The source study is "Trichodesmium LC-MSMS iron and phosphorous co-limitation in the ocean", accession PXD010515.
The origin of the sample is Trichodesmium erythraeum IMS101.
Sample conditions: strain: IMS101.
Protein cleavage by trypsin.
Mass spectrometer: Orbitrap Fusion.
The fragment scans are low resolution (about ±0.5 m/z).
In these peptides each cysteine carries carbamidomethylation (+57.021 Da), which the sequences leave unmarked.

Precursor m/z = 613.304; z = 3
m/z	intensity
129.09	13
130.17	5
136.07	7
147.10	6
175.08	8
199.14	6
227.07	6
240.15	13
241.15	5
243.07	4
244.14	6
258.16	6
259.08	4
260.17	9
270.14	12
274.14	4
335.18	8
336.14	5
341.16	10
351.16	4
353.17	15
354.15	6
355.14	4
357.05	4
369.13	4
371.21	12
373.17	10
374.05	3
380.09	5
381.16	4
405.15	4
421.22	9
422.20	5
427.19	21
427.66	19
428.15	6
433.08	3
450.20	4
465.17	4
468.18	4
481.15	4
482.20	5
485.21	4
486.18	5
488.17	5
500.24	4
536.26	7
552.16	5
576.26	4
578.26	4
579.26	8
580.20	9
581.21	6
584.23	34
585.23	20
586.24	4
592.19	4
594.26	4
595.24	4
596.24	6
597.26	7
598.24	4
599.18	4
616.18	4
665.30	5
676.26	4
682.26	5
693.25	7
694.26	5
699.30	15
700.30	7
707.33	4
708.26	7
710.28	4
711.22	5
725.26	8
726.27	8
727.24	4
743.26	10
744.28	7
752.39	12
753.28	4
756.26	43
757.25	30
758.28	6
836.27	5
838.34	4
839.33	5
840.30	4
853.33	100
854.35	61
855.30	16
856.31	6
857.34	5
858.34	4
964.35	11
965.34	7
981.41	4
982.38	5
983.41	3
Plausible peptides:
#1 EKINEELEPGDYFVR	99%
Formula: C82H124N20O28
Theoretical neutral mass: 1836.8894 Da
Observed mass: 1836.890 Da
Fragment assignments:
y7: 853.33
y7 isotope: 854.35
y6: 756.26
y4: 584.23
y7++: 427.19
y5: 699.30
b3-H2O: 353.17
b2-H2O: 240.15
b3: 371.21
y8-H2O: 964.35
b6: 743.26
y3: 421.22
y1: 175.08
b6-NH3: 726.27
Imm-Y: 136.07
b5-NH3: 597.26
b5-H2O: 596.24
b2: 258.16
y8: 982.38
b4-NH3: 468.18
y2: 274.14
b6-NH3 isotope: 727.24
b4: 485.21
y8 isotope: 983.41